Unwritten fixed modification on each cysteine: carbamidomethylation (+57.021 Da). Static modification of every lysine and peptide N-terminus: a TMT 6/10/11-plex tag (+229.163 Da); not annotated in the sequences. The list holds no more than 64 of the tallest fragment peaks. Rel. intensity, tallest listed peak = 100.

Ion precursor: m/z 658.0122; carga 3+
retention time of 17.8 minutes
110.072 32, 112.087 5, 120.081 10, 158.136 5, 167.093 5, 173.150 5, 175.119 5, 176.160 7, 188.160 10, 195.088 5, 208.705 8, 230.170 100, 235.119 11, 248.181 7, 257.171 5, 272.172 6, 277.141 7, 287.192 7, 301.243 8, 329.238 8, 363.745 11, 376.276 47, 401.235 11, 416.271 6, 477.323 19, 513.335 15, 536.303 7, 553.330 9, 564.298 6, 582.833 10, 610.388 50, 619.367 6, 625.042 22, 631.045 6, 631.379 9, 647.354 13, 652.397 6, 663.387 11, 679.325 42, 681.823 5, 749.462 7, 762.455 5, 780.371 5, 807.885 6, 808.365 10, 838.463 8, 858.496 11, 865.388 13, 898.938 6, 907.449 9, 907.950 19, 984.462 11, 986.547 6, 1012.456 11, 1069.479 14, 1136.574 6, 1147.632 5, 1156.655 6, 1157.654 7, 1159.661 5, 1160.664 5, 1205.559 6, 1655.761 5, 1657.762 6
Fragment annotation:
| m/z | ion |
|---|---|
| 376.28 | y1 |
| 513.34 | y2 |
| 257.17 | y2(2+) |
| 610.39 | y3 |
| 582.83 | y8(2+) |
| 647.35 | y9(2+) |
| 287.19 | b1 |
| 401.24 | b2 |
| 564.30 | b3 |
| 679.33 | b4 |
| 808.37 | b5 |
| 865.39 | b6 |
| 1012.46 | b7 |
| 1069.48 | b8 |
| 681.82 | b10(2+) |
| 749.46 | y4-NH3 |
| 1147.63 | y8-NH3 |
| 536.30 | a3 |
| 780.37 | a5 |
| 984.46 | a7 |
| 167.09 | int GH-CO |
| 195.09 | int GH |
| 235.12 | int PH |
| 110.07 | immonium H |
| 112.09 | immonium R-NH3 |
| 120.08 | immonium F |
| 230.17 | intact tag |
First choice: GNYDEGFGHRPHK
Estimated confidence: secure
PTMs: only the fixed ones
Molecular formula: C82[13C]8H132N24[15N]2O24
Theoretical neutral mass: 1971.0117 Da
Explained intensity: 61%
Cleavages seen: 11 of 12
Residues the ladder does not order: H9-R10

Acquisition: In terms of species, the sample is from Homo sapiens. Experimental condition: run type: fraction series; material: cells; fraction: 4. The protein sample was treated with trypsin for digestion. MS instrument: Q Exactive HF | fragmentation: HCD.